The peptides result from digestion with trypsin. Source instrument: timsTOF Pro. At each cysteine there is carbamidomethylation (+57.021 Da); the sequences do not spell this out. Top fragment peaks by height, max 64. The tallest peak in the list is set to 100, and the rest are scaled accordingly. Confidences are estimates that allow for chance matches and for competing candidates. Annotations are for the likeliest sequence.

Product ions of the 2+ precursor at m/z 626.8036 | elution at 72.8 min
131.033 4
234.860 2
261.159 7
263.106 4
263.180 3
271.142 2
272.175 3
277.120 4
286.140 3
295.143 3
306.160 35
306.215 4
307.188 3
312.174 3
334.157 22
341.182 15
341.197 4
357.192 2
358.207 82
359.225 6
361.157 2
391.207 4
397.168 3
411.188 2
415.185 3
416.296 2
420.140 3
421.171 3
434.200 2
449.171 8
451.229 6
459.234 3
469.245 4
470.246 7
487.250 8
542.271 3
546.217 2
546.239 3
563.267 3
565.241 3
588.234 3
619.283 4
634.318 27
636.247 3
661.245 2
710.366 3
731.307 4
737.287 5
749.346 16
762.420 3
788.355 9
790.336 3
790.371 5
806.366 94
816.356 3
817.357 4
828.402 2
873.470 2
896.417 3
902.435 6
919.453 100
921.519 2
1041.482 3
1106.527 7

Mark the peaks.
358.21 y3, 487.25 y4, 634.32 y5, 749.35 y6, 806.37 y7, 919.45 y8, 334.16 b2, 619.28 b5, 341.18 y3-NH3, 469.25 y4-H2O, 788.36 y7-H2O, 306.16 a2, 277.12 int. FE, 286.14 int. IGD, 357.19 int. WIG

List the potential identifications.
FWIGDFEPNK (prob. 99%)

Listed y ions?
y3, y4, y5, y6, y7 and y8.

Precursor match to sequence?
theoretical_mz=626.8035; error=+0.2 ppm.

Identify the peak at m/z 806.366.
The annotation at m/z 806.366 is y7, which stands for the last 7 residues (GDFEPNK), charge 1+.